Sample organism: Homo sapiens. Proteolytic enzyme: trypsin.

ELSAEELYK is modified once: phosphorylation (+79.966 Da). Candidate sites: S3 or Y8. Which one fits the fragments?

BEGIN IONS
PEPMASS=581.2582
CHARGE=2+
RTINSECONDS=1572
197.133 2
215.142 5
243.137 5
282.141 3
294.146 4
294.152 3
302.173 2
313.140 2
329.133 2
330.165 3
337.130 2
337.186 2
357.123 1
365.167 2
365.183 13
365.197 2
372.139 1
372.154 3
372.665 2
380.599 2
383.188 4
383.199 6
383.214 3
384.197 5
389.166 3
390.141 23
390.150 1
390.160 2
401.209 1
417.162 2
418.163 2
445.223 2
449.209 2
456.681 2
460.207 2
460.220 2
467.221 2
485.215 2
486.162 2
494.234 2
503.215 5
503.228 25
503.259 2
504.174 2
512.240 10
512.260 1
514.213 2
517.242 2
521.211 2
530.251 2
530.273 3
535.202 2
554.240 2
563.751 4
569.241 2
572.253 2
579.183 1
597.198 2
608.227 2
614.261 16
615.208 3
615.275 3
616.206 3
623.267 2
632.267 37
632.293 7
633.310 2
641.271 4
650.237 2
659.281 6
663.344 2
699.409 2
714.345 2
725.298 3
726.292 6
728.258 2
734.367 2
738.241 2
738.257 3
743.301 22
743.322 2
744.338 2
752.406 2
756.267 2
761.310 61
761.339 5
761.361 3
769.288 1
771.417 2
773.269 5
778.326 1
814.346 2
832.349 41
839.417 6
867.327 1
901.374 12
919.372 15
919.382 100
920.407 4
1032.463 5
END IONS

Supporting ion data: y4 at 632.267, y5 at 761.310 and y6 at 832.349. Fit: Y8, not S3. Position of the modification: Y8. Written out: ELSAEELY[Phospho]K.

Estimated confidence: near certain, 99%
Peak identities:
- a2, 215.142
- b2, 243.137
- a3, 302.173
- b3, 330.165
- internal-LY[Phospho], 357.123
- y5-H2O 2+, 372.154
- b4-H2O, 383.188
- y2, 390.141
- b4, 401.209
- internal-SAEE, 417.162
- y3-H2O, 485.215
- internal-ELY[Phospho], 486.162
- y3, 503.228
- b5-H2O, 512.240
- b5, 530.251
- precursor-H2O 2+, 572.253
- y4-H2O, 614.261
- internal-EELY[Phospho], 615.208
- y4, 632.267
- b6-H2O, 641.271
- b6, 659.281
- y5-H2O, 743.301
- y5, 761.310
- y6-H2O, 814.346
- y6, 832.349
- y7-H2O, 901.374
- y7, 919.382
- y8, 1032.463